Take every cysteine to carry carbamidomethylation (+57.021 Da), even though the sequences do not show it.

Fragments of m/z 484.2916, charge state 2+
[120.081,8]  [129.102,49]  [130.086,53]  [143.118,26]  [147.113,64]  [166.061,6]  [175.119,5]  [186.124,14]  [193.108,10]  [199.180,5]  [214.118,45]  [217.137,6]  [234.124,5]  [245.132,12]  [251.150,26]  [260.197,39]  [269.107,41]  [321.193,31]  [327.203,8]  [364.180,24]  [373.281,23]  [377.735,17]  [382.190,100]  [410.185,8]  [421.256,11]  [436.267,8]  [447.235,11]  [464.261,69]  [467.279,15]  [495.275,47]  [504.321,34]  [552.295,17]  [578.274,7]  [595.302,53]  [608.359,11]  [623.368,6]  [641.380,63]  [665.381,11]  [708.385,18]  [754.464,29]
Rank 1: (+43.01)-GIIHMILK
ID confidence: 0.99
Explained intensity: 82% | Backbone bonds with an ion: 6 of 7
Explained peaks:
[120.081,8](none)  [129.102,49](y1-H2O)  [130.086,53](y1-NH3)  [143.118,26](none)  [147.113,64](y1)  [166.061,6](none)  [175.119,5](none)  [186.124,14](a2)  [193.108,10](none)  [199.180,5](none)  [214.118,45](b2)  [217.137,6](int(MI-CO))  [234.124,5](none)  [245.132,12](int(MI))  [251.150,26](int(IH))  [260.197,39](y2)  [269.107,41](int(HM))  [321.193,31](y5^2)  [327.203,8](b3)  [364.180,24](none)  [373.281,23](y3)  [377.735,17](y6^2)  [382.190,100](int(IHM))  [410.185,8](none)  [421.256,11](none)  [436.267,8](a4)  [447.235,11](none)  [464.261,69](b4)  [467.279,15](none)  [495.275,47](int(IIHM))  [504.321,34](y4)  [552.295,17](none)  [578.274,7](none)  [595.302,53](b5)  [608.359,11](none)  [623.368,6](none)  [641.380,63](y5)  [665.381,11](none)  [708.385,18](b6)  [754.464,29](y6)

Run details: Origin (species): Homo sapiens. Sample details: clinical group: histologically normal; time: adult; material: monocytes; extract: basic reversed-phase peptide fractionation; method: basic reversed-phase fractionation, LTQ Orbitrap Elite; fraction: 06. Digestion of the proteins employed trypsin. Fragmentation used: HCD.